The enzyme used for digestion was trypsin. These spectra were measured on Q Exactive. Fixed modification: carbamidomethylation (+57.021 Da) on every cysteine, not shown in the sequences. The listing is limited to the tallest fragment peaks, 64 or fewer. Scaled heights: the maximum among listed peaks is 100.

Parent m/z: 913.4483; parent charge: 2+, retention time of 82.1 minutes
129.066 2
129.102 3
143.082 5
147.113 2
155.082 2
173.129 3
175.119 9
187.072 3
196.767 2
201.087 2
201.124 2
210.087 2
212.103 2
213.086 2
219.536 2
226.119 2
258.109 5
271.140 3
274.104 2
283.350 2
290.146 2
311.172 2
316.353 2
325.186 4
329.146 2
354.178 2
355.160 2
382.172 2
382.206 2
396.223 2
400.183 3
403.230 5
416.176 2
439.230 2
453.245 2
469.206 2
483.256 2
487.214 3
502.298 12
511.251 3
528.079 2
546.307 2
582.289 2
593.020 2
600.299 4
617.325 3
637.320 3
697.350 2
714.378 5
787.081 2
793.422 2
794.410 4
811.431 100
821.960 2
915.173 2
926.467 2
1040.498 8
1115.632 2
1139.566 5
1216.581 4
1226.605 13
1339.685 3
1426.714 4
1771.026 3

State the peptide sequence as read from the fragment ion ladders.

Precursor m/z 913.4483 at 2+ works out to 1824.882 Da neutral mass.

Stepping through the y ions from the C-terminus, beginning from water plus a proton (19.018):
y1 175.119: +156.101 = R
y2 290.146: +115.027 = D
y3 403.230: +113.084 = L/I
y4 502.298: +99.068 = V
y5 617.325: +115.027 = D
y6 714.378: +97.053 = P
y7 811.431: +97.053 = P
y9 1040.498: +229.067 = a gap that could be D + N
y10 1139.566: +99.068 = V
y11 1226.605: +87.039 = S
y12 1339.685: +113.080 = L/I
y13 1426.714: +87.029 = S
Difference between MH+ and the last y ion: 399.18 = an open gap

b ladder (N-terminus first), start = proton (1.007):
b2 143.082: +142.075 = possibly A + A
b 271.140: +128.058 = a gap that could be Q, or A + G
b 400.183: +129.043 = E
b 487.214: +87.031 = S
b 600.299: +113.085 = L/I

That gives <gap 142.075><gap 128.058>ESLSV<gap 229.067>PPDVLDR; these steps do not settle the rest. I and L are not distinguished.

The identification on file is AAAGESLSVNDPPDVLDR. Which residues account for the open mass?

142.075 Da is AA, whose residues add up to 142.074.
128.058 Da is AG, whose residues add up to 128.059.
229.067 Da is ND, whose residues add up to 229.070.
Peptide mass: 1824.885 Da (calculated).

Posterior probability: 99%
Explained peaks:
129.066 internal AG
143.082 b2
173.129 internal SL-CO
175.119 y1
187.072 internal GE
201.124 internal SL
213.086 internal DP
258.109 internal AGE
271.140 b4
274.104 internal GES
290.146 y2
329.146 internal VND
382.172 b5-H2O
400.183 b5
403.230 y3
416.176 internal SVND
469.206 b6-H2O
487.214 b6
502.298 y4
582.289 b7-H2O
600.299 b7
617.325 y5
637.320 internal PPDVLD
697.350 y6-NH3
714.378 y6
793.422 y7-H2O
794.410 y7-NH3
811.431 y7
1040.498 y9
1139.566 y10
1226.605 y11
1339.685 y12
1426.714 y13